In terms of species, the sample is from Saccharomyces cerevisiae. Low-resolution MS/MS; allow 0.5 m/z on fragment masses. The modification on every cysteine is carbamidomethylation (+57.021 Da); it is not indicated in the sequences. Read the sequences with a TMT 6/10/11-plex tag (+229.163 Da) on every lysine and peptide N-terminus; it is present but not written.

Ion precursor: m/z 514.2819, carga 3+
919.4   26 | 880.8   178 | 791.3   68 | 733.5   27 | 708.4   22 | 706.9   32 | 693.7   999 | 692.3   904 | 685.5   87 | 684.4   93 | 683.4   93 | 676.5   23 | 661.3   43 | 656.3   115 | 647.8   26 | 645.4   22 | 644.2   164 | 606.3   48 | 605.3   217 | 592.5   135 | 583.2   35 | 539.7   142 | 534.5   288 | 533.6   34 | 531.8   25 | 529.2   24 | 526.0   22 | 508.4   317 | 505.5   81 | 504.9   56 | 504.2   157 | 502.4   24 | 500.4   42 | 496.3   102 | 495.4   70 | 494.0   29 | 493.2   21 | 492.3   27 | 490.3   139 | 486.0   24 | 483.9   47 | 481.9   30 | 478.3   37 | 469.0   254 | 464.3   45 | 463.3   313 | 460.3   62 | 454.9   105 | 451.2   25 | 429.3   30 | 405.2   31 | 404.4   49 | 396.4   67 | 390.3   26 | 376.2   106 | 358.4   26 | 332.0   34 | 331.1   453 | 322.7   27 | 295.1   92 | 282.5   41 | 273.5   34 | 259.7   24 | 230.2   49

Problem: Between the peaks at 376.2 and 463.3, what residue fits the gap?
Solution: Here the gap is 87.1, a match for serine (S) with its residue mass of 87.0.

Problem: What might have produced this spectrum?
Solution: CRDFQAASK - near certain, 99%

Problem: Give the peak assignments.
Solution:
  331.1 b3^2
  376.2 y1
  390.3 b1
  463.3 y2
  464.3 y2 isotope
  469.0 b5^2
  504.2 b6^2
  508.4 parent-H2O^3
  529.2 b2-NH3
  534.5 y3
  539.7 b7^2
  583.2 b8^2
  605.3 y4
  606.3 y4 isotope
  644.2 b3-NH3
  645.4 b3-NH3 isotope
  661.3 b3
  733.5 y5

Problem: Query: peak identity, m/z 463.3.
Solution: It is y2 at m/z 463.3: the last 2 residues (SK), charge 1+.

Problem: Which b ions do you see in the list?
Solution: b1, b3, b5, b6, b7 and b8.

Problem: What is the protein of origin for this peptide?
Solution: tRNA wybutosine-synthesizing protein 3 (TYW3, P53177), residues 140 to 148.